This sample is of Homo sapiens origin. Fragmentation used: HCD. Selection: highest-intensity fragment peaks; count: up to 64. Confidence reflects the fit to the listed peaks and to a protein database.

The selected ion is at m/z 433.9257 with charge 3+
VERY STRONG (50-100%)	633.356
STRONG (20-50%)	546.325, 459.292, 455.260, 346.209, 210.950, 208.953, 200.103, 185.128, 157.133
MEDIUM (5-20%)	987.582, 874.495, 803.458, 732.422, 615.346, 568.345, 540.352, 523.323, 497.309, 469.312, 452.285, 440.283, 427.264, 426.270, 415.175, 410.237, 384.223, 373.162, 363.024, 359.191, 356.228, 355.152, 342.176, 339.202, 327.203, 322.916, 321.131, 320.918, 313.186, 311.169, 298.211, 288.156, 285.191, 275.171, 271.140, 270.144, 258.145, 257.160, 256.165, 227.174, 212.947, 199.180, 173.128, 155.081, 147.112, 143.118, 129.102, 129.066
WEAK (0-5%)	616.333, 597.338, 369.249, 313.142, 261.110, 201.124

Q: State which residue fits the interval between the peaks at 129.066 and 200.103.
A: The gap is 71.037, which matches alanine (A), residue mass 71.037.

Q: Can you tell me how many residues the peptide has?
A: Residues: 14.

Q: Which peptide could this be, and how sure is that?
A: GAAILAAVSSIAQK
ID confidence: 99%

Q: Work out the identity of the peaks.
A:
129.066: b2+
129.102: y1-H2O+
147.112: y1+
157.133: int(AI-CO)
173.128: int(SI-CO)
185.128: int(AI)
199.180: int(IL-CO)
200.103: b3+
201.124: int(SI)
227.174: int(IL)
256.165: int(AAI)
257.160: y2-H2O+
258.145: y2-NH3+
270.144: int(SSI-H2O)
275.171: y2+
285.191: a4+
288.156: int(SSI)
298.211: int(AIL)
313.186: b4+
346.209: y3+
359.191: int(SSIA)
369.249: int(AAIL)
426.270: b5+
459.292: y4+
469.312: a6+
497.309: b6+
540.352: a7+
546.325: y5+
568.345: b7+
615.346: y6-H2O+
616.333: y6-NH3+
633.356: y6+
732.422: y7+
803.458: y8+
874.495: y9+
987.582: y10+